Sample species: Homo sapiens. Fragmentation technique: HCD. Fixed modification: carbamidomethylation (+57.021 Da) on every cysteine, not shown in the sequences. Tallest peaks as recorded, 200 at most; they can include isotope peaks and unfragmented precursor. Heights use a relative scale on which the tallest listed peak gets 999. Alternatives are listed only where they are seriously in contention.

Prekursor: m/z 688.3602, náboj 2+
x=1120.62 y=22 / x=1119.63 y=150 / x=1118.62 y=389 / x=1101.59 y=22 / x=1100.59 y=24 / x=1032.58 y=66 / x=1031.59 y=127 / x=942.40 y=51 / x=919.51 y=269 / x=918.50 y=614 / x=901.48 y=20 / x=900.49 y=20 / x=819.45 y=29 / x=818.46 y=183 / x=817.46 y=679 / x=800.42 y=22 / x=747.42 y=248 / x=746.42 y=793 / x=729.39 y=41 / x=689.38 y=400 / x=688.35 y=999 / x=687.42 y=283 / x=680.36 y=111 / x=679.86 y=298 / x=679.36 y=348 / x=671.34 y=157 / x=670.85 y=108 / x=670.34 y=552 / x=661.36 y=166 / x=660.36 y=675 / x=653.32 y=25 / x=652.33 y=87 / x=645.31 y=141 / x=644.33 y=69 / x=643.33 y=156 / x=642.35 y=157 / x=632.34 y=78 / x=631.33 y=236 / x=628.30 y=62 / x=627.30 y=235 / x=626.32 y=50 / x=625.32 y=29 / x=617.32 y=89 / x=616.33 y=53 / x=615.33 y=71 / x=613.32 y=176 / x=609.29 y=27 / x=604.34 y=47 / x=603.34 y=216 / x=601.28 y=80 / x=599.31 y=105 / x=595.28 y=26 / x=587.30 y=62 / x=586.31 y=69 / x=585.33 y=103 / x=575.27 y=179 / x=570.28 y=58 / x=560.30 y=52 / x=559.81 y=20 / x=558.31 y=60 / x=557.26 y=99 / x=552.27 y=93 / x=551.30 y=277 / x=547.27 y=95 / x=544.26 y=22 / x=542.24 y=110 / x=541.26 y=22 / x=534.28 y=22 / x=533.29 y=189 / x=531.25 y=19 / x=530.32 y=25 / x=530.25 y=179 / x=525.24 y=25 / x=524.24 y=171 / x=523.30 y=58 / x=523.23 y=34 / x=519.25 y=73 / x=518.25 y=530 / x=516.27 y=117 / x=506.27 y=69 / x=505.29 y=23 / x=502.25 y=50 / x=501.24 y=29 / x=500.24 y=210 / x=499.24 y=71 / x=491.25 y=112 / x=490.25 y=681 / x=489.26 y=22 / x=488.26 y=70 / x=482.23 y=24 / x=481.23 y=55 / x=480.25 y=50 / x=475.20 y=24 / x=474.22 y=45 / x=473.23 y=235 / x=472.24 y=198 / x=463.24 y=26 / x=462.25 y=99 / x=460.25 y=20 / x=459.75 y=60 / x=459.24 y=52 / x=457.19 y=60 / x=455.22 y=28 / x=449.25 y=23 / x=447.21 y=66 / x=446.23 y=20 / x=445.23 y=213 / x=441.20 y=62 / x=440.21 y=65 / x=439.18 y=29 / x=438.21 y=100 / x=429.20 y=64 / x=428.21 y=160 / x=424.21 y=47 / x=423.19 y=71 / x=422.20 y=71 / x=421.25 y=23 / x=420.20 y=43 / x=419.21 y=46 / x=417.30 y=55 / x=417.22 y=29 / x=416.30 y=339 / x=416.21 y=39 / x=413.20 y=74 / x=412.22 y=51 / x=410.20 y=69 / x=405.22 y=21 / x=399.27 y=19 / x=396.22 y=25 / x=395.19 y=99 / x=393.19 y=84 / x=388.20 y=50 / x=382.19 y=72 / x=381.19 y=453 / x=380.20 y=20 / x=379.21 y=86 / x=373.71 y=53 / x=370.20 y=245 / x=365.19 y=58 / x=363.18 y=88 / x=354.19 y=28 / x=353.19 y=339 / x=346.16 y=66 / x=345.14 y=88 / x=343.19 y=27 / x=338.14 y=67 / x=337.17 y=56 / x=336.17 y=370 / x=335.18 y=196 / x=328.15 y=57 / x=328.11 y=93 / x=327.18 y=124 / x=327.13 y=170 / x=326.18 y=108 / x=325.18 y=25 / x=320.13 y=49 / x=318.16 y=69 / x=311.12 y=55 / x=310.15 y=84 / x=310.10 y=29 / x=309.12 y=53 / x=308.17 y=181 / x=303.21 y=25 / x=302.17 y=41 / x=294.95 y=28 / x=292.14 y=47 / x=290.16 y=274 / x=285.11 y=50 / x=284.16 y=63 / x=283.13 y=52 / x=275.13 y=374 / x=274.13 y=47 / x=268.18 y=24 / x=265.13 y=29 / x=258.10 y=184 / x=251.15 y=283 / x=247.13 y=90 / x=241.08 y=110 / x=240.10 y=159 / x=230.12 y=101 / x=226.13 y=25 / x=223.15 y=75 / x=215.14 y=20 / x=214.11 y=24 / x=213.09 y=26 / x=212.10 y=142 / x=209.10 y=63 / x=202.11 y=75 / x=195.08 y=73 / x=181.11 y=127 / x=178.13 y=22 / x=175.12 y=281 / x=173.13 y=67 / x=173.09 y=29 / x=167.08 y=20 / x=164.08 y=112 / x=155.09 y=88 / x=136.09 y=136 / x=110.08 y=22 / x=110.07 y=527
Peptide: QESLTAGGTDLKR
Conf.: very likely, 90%
PTMs: none | Formula: C56H98N18O22 | Matched intensity: 27% | Cleavages seen: 8 of 12 | Organism: Homo sapiens
Matched peaks:
m/z 175.12: y1
m/z 230.12: a2
m/z 240.10: b2-H2O
m/z 241.08: b2-NH3
m/z 284.16: int(SLT-H2O)
m/z 302.17: int(SLT)
m/z 303.21: y2
m/z 327.13: b3-H2O
m/z 328.11: b3-NH3
m/z 345.14: b3
m/z 373.71: y7²⁺
m/z 399.27: y3-NH3
m/z 416.30: y3
m/z 440.21: b4-H2O
m/z 441.20: b4-NH3
m/z 459.75: y9²⁺
m/z 460.25: y9²⁺ 13C
m/z 541.26: b5-H2O
m/z 542.24: b5-NH3
m/z 551.30: y11-NH3²⁺
m/z 559.81: y11²⁺
m/z 615.33: y12-H2O²⁺
m/z 679.36: prec-H2O²⁺
m/z 679.86: prec-H2O²⁺ 13C
m/z 680.36: prec-H2O²⁺ 13C2
m/z 729.39: y7-NH3
m/z 746.42: y7
m/z 747.42: y7 13C
m/z 817.46: y8
m/z 818.46: y8 13C
m/z 900.49: y9-H2O
m/z 901.48: y9-NH3
m/z 918.50: y9
m/z 919.51: y9 13C
m/z 1031.59: y10
m/z 1118.62: y11
m/z 1119.63: y11 13C